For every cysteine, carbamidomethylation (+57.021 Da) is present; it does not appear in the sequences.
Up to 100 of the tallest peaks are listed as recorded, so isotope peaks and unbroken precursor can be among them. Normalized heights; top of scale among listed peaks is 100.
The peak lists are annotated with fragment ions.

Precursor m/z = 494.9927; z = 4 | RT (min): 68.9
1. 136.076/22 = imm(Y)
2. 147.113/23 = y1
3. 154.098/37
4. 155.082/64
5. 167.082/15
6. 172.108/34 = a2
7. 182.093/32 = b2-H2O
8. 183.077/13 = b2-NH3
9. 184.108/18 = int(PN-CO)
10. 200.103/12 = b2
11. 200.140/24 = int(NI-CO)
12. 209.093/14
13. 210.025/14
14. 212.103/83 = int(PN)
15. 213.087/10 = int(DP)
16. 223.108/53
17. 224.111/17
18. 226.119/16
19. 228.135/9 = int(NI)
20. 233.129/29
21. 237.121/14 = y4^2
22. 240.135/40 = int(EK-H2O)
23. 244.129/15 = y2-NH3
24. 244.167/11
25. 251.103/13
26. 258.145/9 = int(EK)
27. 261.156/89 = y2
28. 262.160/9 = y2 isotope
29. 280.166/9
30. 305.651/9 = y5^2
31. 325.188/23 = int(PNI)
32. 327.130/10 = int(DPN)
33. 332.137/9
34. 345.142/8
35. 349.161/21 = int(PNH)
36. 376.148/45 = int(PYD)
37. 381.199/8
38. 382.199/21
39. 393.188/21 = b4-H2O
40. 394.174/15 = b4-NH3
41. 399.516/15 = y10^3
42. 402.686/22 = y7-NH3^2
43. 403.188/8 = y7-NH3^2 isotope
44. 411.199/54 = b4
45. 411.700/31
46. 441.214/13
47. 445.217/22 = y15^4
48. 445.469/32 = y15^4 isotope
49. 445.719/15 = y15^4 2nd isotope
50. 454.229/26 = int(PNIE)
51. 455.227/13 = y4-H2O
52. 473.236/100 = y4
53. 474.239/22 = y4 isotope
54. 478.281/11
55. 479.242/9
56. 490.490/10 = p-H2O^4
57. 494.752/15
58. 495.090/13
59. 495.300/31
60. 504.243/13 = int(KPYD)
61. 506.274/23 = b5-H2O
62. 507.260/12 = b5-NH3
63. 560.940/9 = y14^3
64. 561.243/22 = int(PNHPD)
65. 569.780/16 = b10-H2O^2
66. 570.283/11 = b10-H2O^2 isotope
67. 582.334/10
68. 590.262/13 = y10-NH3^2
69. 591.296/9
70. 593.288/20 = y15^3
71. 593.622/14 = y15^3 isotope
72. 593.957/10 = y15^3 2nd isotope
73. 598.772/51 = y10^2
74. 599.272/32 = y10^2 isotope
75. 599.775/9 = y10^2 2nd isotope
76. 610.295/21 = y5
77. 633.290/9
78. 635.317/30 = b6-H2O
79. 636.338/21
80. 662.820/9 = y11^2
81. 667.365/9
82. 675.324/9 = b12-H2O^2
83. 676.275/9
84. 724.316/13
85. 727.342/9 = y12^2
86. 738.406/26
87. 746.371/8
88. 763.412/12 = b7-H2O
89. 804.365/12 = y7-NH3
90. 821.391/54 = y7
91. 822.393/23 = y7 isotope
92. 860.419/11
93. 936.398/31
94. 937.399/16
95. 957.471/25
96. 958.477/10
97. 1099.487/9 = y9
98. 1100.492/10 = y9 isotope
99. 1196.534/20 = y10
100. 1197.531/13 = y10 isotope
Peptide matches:
* QAPNIEKPYDPNHPDNK, probability 99%
Molecular formula: C86H129N25O29
Calculated mass: 1975.9388 Da
Precursor error: +1.5 ppm
Matched intensity: 68%
Neutral mass: 1975.942 Da
Residues whose order the peaks leave open: Q1-A2, Y9-D10, P11-N12, P14-D15

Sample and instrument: Species of origin: Staphylococcus aureus. Cytoplasmic protein extracts from cells grown 6 h, trypsin digestion, label-free spectral count nanoLC-MS/MS (TripleTOF 5600 or Q Exactive), in triplicate. Conditions of this sample: material: cytoplasmic proteins; method: label-free nanoLC-MS/MS. Protein digestion was performed with trypsin.